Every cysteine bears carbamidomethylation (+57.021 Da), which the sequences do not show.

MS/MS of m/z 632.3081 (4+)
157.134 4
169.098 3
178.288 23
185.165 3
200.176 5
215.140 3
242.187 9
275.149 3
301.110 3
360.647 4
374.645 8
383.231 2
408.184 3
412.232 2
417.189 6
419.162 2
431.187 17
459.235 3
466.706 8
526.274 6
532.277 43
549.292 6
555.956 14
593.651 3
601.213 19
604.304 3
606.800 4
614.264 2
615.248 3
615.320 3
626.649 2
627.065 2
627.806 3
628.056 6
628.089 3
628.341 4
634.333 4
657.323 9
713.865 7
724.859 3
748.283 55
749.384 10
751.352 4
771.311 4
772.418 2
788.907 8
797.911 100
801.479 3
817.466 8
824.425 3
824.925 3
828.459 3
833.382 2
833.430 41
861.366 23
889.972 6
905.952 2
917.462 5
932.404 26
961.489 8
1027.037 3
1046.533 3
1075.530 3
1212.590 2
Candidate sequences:
  M[+15.9949]VPCD[-18.0106]FIAPAITHNPLSDHHQK | 0.85
  none of these | 0.15
Mods: oxidation on M1 and dehydration on D5 | Formula: C111H168N32O32S2 | Precursor mass error: +3.5 ppm | Share of listed intensity explained: 72% | Bond coverage: 13 of 21 | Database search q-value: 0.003 | Organism: Escherichia coli | Order taken from the database: M1-D5, P15-L16, S17-D18, H20-K22
Labelled peaks:
797.91	y14++
748.28	b6
532.28	y14+++
833.43	y15++
932.40	b8
861.37	b7
601.21	b5
555.96	y15+++
749.38	y13++
657.32	y11++
961.49	y8
788.91	y14-H2O++
713.87	y12++
628.06	parent-NH3++++
889.97	y16++
549.29	y4
606.80	y10++
634.33	int. PAITHN
751.35	y6
824.93	y15-H2O++ M+1
627.81	parent-H2O++++
215.14	int. IT
824.43	y15-H2O++
169.10	int. AP
275.15	y4++
1075.53	y9
593.65	y16+++
412.23	y3
1212.59	y10
383.23	int. PAIT

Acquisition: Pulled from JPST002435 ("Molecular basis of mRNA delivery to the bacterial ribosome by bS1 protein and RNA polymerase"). The sample derives from Escherichia coli. Experimental condition: fraction: peptide SEC fraction 8. Cleaved with trypsin. Run on Orbitrap Fusion Lumos, fragmented with HCD.